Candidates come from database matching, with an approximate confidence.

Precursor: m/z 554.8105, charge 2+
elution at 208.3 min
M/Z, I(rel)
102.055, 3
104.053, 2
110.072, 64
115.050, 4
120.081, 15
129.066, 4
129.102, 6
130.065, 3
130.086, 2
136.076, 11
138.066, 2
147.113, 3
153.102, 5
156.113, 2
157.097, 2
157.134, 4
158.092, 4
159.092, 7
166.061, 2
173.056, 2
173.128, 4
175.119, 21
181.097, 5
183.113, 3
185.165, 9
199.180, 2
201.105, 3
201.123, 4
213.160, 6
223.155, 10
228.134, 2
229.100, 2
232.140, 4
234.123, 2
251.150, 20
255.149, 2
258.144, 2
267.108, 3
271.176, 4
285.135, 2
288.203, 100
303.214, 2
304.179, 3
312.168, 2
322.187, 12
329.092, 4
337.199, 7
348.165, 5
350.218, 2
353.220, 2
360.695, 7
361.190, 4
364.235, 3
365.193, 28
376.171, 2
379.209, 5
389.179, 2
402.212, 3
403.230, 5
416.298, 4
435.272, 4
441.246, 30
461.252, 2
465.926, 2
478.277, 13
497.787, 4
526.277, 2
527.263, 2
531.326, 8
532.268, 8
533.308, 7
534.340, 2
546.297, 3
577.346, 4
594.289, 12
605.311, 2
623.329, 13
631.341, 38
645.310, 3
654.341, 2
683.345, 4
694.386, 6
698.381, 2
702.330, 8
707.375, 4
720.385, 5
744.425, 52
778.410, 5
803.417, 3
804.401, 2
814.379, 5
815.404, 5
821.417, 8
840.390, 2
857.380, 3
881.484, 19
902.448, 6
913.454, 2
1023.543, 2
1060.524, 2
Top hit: (+43.01)-ALHLVEDLR
Confidence: 0.99
Modified residues: carbamylation on the N-terminus | Monoisotopic mass: 1107.6037 Da | Precursor mass error: +2.5 ppm | Share of listed intensity explained: 62% | Species: Homo sapiens
Fragment matches:
  175.119 y1
  288.203 y2
  403.230 y3
  532.268 y4
  631.341 y5
  744.425 y6
  881.484 y7
  441.246 y7^2
  497.787 y8^2
  115.050 b1
  228.134 b2
  365.193 b3
  478.277 b4
  577.346 b5
  821.417 b7
  158.092 y1-NH3
  271.176 y2-NH3
  337.199 a3
  546.297 prec-NH3^2
  185.165 int(LV-CO)
  213.160 int(LV)
  223.155 int(LH-CO)
  251.150 int(LH)
  350.218 int(HLV)
  364.235 int(LHL)
  102.055 Imm-E
  110.072 Imm-H

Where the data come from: The material is from Homo sapiens. Sample conditions: material: cell line; strain: SNU119. Digested with trypsin. How were the ions fragmented? By HCD.